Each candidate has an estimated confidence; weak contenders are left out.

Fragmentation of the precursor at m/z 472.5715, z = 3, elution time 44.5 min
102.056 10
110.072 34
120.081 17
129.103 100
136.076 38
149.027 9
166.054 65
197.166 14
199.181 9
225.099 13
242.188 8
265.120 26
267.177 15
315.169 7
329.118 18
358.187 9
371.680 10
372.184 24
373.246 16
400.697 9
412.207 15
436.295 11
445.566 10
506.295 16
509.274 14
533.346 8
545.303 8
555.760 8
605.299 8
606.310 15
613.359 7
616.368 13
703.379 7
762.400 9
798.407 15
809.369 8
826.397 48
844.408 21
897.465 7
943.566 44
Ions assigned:
ion	m/z
y1	166.054
imm Y	136.076
y2-CH4SO	265.120
y2	329.118
imm E	102.056
b2	242.188
b5	613.359
Best candidate: KLLEEKNTMYM(+15.99)
Confidence in the match: fairly confident, 90%
Molecular formula: C61H102N14O20S2
Calculated mass: 1414.6836 Da
Precursor error: +6.4 ppm
Bonds covered: 4 of 10
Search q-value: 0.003
Protein's organism: Homo sapiens
Measured neutral mass: 1414.693 Da

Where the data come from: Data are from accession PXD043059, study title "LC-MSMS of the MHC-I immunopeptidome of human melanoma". Sampled organism(s): Homo sapiens. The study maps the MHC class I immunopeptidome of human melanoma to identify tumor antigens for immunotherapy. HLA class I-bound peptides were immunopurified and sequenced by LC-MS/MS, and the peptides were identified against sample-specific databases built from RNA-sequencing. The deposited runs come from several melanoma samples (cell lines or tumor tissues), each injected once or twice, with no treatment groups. Sample details: extract: MHC class I immunoprecipitated peptides. Protease: none. Instrument: orbitrap.